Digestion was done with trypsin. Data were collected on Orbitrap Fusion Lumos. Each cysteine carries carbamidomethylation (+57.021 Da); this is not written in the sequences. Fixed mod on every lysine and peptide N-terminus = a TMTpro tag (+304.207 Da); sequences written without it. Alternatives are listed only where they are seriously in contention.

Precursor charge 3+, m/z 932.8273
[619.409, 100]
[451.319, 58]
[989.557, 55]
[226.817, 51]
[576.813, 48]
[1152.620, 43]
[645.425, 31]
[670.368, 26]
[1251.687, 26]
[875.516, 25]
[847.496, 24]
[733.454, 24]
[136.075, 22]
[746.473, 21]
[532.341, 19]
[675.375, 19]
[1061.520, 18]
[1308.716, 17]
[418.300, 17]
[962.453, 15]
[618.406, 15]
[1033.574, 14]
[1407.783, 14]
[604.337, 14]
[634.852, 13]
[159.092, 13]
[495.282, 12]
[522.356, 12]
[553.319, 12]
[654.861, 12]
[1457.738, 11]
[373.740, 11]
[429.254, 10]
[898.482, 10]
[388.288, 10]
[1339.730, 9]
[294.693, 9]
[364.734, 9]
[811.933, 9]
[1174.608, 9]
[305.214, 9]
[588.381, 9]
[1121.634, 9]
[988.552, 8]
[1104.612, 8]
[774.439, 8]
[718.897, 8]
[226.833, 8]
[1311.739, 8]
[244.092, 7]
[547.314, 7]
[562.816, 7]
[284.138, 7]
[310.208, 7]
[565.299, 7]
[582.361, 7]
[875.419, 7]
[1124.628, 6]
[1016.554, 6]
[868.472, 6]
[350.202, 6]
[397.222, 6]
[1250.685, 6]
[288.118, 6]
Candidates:
#1 RYVPVEGYAPWLVSGNASELER | high
Mods: only the fixed ones
Elemental formula: C121[13C]7H195N31[15N]2O37
Monoisotopic mass: 2795.4567 Da
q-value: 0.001
Neutral mass: 2795.460 Da
Residues whose order the peaks leave open: R1-G7, G15-R22
Ions assigned:
875.42,y8
962.45,y9
1061.52,y10
1174.61,y11
1457.74,y13
553.32,b7 2+
634.85,b8 2+
1339.73,b9
670.37,b9 2+
718.90,b10 2+
811.93,b11 2+
868.47,b12 2+
1250.69,b8-H2O
1311.74,a9
136.08,imm(Y)
159.09,imm(W)
305.21,intact tag
Likely co-fragmented peptide: INITENYVGVTGEAWNNPAK/3 at m/z 933.50, with y1 451.32, y2 522.36, b2 532.34, y3 619.41, b3 645.43, y4 733.45, b4 746.47, y5 847.50, b5 875.52, b6 989.56, y6 1033.57, y7 1104.61, b7 1152.62, b8 1251.69, b9 1308.72, b10 1407.78